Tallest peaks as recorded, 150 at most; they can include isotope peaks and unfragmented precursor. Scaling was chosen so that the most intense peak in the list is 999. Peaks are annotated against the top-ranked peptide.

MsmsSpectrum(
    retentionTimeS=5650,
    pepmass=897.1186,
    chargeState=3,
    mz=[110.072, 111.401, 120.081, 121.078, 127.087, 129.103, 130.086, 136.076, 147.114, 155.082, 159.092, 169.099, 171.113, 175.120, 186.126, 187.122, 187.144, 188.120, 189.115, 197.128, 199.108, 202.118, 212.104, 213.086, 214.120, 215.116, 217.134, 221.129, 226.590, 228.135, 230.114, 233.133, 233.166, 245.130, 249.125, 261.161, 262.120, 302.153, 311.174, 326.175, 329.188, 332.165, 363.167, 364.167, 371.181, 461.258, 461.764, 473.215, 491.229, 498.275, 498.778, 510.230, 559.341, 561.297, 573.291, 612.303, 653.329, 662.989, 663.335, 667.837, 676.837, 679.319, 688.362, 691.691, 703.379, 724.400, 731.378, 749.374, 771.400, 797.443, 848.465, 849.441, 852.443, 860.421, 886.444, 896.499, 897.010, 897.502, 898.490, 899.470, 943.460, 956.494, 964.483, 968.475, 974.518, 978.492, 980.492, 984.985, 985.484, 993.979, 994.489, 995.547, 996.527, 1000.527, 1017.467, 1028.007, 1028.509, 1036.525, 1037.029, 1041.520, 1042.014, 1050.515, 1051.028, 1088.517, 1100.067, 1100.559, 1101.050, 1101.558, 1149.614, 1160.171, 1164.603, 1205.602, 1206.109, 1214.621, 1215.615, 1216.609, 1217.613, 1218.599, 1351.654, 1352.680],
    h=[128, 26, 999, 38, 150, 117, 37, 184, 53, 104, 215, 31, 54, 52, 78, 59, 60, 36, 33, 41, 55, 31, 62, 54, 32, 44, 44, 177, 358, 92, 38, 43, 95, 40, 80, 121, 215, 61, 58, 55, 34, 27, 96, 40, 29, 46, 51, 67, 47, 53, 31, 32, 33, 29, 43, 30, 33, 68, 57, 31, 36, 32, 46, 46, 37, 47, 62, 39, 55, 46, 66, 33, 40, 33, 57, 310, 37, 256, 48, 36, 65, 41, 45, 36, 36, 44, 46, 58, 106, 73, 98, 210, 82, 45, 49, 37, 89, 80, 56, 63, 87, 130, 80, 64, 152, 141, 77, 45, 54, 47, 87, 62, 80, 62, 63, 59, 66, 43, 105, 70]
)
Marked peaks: none made
Best hit: none found
Precursor neutral mass: 2688.334 Da

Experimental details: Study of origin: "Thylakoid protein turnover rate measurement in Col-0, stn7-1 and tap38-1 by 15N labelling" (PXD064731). The sample is from Arabidopsis thaliana. Sample conditions: strain: Col-0; genotype: wild type; treatment: 15N metabolic labelling. Proteins were subjected to digestion with trypsin. Instrument = Orbitrap Exploris 240; fragmentation = HCD.